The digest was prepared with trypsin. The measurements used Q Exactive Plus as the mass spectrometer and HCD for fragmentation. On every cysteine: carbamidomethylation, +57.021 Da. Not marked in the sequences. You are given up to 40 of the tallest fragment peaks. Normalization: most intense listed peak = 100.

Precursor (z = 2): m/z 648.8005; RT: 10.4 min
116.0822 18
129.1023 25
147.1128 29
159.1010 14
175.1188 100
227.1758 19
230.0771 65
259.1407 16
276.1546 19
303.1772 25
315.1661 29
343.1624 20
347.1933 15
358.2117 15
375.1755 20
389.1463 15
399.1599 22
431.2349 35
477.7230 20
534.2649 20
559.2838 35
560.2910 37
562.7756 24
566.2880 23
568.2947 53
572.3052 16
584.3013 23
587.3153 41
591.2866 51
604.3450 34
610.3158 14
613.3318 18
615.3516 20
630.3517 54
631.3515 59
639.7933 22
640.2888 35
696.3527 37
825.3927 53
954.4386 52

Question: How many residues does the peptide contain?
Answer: The peptide is 11 residues long.

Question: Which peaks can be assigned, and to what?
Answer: y1 +R = 175.12; y2 +Q = 303.18; y3 +Q = 431.23; y4 +H = 568.29; y5 +Q = 696.35; y6 +E = 825.39; y7 +E = 954.44; y7²⁺ = 477.72; y8²⁺ +L = 534.26; y9²⁺ +G = 562.78; y10²⁺ +G = 591.29; b3 +DGG = 230.08; b4 +L = 343.16; a4 = 315.17; p-H2O²⁺ = 639.79; p-NH3²⁺ = 640.29

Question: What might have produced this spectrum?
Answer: DGGLEEQHQQR, probability 99%

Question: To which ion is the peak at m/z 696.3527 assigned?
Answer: That peak, m/z 696.3527, is y5: the last 5 residues (QHQQR), charge 1+.

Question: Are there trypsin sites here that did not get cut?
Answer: No site was missed.